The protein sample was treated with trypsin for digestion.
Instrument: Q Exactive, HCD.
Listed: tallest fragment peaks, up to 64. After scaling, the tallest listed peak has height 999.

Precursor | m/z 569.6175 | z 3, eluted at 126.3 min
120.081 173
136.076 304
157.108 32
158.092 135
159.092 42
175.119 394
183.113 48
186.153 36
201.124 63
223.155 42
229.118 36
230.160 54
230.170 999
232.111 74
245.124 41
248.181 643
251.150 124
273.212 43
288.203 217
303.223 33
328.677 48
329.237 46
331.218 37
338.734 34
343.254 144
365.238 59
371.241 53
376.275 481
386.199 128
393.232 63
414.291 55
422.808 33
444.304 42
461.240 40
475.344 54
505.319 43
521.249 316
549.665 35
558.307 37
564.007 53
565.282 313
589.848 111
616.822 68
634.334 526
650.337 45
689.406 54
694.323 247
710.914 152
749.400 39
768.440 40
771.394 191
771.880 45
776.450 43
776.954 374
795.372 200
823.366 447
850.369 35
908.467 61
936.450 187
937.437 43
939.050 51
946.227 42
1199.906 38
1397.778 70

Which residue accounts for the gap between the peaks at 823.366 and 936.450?
The difference is 113.084, which corresponds to leucine or isoleucine (L/I), residue mass 113.084.

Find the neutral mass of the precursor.
The m/z less the proton mass (1.00728), all multiplied by 3, is 1705.831 Da.

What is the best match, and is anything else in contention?
[TMT6plex]-YGDEELHLC[Carbamidomethyl]VSR 0.99

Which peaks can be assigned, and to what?
136.08  Imm-Y
157.11  y1-H2O
158.09  y1-NH3
175.12  y1
230.17  cleaved tag
245.12  y2-NH3
365.24  a1
386.20  y6(2+)
393.23  b1
521.25  y4
565.28  b3
634.33  y5
694.32  b4
771.39  y6
795.37  a5
823.37  b5
936.45  b6

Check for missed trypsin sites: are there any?
Missed sites: 0.

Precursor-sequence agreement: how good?
By calculation the m/z is 569.6172, which means an error of +0.6 ppm.

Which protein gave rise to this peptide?
Insulin receptor (INSR, P06213), residues 891 to 902.

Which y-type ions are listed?
y1, y4, y5 and y6.